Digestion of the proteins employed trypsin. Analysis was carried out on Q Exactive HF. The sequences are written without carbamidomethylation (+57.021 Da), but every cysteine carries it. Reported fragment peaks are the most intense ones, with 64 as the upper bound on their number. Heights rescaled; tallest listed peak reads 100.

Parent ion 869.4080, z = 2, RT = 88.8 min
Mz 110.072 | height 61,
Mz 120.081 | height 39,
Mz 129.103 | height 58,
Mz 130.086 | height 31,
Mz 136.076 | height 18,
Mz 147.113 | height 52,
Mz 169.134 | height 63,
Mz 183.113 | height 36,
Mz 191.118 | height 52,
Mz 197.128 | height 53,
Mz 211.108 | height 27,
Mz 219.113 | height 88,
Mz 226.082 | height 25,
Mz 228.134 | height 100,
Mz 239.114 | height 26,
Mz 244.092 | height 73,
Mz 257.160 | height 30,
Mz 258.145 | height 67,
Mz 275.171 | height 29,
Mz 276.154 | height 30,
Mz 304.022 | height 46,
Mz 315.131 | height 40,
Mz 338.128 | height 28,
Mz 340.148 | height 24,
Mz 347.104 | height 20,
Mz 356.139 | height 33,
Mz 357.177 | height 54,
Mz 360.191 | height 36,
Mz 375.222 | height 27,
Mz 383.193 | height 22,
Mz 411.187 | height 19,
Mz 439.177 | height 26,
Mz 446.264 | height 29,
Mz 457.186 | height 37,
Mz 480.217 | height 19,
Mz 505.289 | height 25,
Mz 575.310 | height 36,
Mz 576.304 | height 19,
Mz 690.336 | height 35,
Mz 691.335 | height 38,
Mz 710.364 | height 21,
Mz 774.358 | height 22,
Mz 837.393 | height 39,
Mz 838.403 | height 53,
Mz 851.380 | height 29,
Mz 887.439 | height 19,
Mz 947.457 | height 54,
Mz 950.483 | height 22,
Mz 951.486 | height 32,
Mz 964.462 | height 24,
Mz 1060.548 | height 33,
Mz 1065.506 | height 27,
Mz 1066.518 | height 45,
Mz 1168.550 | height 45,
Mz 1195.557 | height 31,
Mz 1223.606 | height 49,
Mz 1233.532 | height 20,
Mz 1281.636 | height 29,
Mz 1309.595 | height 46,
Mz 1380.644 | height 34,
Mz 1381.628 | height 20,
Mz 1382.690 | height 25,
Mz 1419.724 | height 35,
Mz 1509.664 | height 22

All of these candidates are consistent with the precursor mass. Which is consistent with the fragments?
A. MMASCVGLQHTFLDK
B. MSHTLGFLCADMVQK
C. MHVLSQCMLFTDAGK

B, MSHTLGFLCADMVQK.

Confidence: secure, 99%
Marked peaks: y2-NH3 = 258.15; imm(H) = 110.07; y1-H2O = 129.10; y1 = 147.11; y10 = 1168.55; imm(F) = 120.08; y6 = 691.34; b4 = 457.19; b3 = 356.14; y1-NH3 = 130.09; y2-H2O = 257.16; y7 = 851.38; y2 = 275.17; y11 = 1281.64; b3-H2O = 338.13; b4-H2O = 439.18; y12 = 1382.69; y4 = 505.29; y8 = 964.46; b7 = 774.36; b11 = 1233.53; int(CAD) = 347.10; b8 = 887.44